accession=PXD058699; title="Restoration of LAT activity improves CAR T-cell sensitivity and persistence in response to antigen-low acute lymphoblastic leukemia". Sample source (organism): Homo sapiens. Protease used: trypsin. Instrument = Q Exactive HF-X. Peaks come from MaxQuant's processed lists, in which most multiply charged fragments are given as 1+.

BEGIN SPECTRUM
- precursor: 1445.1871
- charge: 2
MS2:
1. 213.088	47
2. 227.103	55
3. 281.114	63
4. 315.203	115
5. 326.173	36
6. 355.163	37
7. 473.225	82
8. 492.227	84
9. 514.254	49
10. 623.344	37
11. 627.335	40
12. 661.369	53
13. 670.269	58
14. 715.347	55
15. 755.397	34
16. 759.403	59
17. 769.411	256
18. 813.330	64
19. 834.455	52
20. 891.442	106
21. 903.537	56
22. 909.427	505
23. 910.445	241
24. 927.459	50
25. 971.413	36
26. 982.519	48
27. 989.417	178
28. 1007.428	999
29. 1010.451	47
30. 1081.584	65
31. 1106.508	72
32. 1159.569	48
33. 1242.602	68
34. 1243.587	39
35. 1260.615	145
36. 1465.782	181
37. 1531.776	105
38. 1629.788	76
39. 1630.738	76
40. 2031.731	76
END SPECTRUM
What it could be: {"EAEALLQSM[Oxidation]GLTPESPIVPPPMS[Phospho]PSSK": "50%", "EAEALLQSM[Oxidation]GLTPESPIVPPPMSPSS[Phospho]K": "20%", "EAEALLQSM[Oxidation]GLTPESPIVPPPMSPS[Phospho]SK": "20%"}
Protein: Isoform 2B of Cytoplasmic dynein 1 intermediate chain 2 (DYNC1I2, Q13409-2)
Organism: Homo sapiens
Observed mass: 2888.360 Da
Annotation (top candidate): 227.103 PE internal, 514.254 b5, 623.344 PESPIV internal, 627.335 b6, 715.347 y7-98, 755.397 b7, 813.330 y7, 989.417 y9-18, 1007.428 y9, 1106.508 y10, 1159.569 b11, 1242.602 b12-18, 1243.587 b12-17, 1260.615 b12, 1531.776 y15-98, 1629.788 y15